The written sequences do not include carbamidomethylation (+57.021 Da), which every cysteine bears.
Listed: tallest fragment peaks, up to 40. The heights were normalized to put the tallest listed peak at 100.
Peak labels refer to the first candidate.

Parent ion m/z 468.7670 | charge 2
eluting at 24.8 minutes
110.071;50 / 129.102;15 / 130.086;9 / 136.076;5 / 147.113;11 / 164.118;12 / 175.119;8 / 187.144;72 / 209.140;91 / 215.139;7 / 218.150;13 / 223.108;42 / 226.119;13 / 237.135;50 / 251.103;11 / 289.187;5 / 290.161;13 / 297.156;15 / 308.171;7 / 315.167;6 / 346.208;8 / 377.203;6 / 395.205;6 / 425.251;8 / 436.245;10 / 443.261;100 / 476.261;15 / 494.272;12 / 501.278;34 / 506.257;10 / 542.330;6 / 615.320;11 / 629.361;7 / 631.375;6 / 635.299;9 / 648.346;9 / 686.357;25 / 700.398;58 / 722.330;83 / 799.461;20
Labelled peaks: [(147.113, "y1"), (218.150, "y2"), (289.187, "y3"), (346.208, "y4"), (443.261, "y5"), (542.330, "y6"), (629.361, "y7"), (700.398, "y8"), (799.461, "y9"), (237.135, "b2"), (308.171, "b3"), (395.205, "b4"), (494.272, "b5"), (648.346, "b7"), (129.102, "y1-18"), (130.086, "y1-17"), (290.161, "b3-18"), (476.261, "b5-18"), (209.140, "a2"), (226.119, "internal-PGA"), (297.156, "internal-PGAA"), (110.071, "Imm-H")]
Candidate: HVASVPGAAK, very strong
Chemical formula: C41H69N13O12; Monoisotopic mass: 935.5189 Da; Precursor error: +0.6 ppm; Intensity explained: 59%; Backbone bonds with an ion: 9 of 9; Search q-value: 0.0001; Protein: Pup deamidase/depupylase (dop, P9WNU9); Position in protein: 129-138; Organism: Mycobacterium tuberculosis

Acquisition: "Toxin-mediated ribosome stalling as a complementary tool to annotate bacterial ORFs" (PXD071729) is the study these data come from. Organism(s): Mycobacterium tuberculosis H37Rv. Proteolysis: trypsin. Spectrometer: Orbitrap Eclipse.